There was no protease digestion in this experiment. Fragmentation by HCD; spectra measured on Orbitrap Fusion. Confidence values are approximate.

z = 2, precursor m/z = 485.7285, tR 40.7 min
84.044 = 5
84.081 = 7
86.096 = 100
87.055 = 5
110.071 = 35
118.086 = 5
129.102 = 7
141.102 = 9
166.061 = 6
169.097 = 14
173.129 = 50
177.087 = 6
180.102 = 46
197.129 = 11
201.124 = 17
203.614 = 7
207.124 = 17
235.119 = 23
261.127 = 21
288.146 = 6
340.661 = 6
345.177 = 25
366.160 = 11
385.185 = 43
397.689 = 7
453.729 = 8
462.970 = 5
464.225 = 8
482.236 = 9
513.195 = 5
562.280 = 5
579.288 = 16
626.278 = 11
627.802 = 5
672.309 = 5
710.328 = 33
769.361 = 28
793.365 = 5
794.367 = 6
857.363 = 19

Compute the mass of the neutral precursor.
It comes to 969.442 Da, via (m/z − 1.00728) × 2.

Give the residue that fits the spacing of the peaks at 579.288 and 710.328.
The spacing of 131.040 matches methionine (M), whose residue mass is 131.040.

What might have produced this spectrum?
IM(ox)MPHPASA [very high]

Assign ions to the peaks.
86.10 [immonium L/I]; 110.07 [immonium H]; 141.10 [internal-PA-CO]; 169.10 [internal-PA]; 177.09 [y2]; 197.13 [b2-CH4SO]; 207.12 [internal-PH-CO]; 235.12 [internal-PH]; 261.13 [b2]; 345.18 [y4]; 366.16 [internal-MPH]; 397.69 [b7²⁺]; 453.73 [prec-CH4SO²⁺]; 464.23 [y5-H2O]; 482.24 [y5]; 513.20 [internal-M(ox)MPH]; 562.28 [b5-CH4SO]; 579.29 [y6]; 626.28 [b5]; 710.33 [y7]; 793.37 [y8-CH4SO]; 794.37 [b7]; 857.36 [y8]

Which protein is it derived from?
Mediator of RNA polymerase II transcription subunit 17 (MED17, Q9NVC6), residues 390 to 398.